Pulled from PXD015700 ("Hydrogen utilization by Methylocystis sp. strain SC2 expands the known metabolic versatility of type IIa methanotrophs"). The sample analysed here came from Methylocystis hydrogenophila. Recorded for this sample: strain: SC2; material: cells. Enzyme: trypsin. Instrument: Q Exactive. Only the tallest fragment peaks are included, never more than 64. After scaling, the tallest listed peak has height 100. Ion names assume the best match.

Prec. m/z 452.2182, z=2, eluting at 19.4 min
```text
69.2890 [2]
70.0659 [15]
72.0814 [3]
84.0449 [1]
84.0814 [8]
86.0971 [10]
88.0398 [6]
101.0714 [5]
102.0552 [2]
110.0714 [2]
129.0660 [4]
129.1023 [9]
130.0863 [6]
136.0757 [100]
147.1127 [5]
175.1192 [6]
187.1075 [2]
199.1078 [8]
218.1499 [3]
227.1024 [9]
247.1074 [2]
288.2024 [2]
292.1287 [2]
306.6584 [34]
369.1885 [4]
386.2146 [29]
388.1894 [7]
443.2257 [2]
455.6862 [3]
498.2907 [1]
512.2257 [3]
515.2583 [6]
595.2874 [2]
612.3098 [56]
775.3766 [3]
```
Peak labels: 70.0659 = imm(P) | 84.0449 = imm(E-H2O) | 101.0714 = a2 | 102.0552 = imm(E) | 129.0660 = b2 | 136.0757 = imm(Y) | 175.1192 = y1 | 199.1078 = internal-PE-CO | 227.1024 = internal-PE | 292.1287 = b3 | 306.6584 = y5++ | 369.1885 = y3-NH3 | 386.2146 = y3 | 388.1894 = y6++ | 515.2583 = y4 | 595.2874 = y5-NH3 | 612.3098 = y5 | 775.3766 = y6
Sequences that fit:
1. GAYPEPNR - 0.98
Modified residues: none | Monoisotopic mass: 902.4246 Da | Mass error: -3.1 ppm | Explained intensity: 81% | Cleavages seen: 5 of 7 | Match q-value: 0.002 | Observed mass: 902.422 Da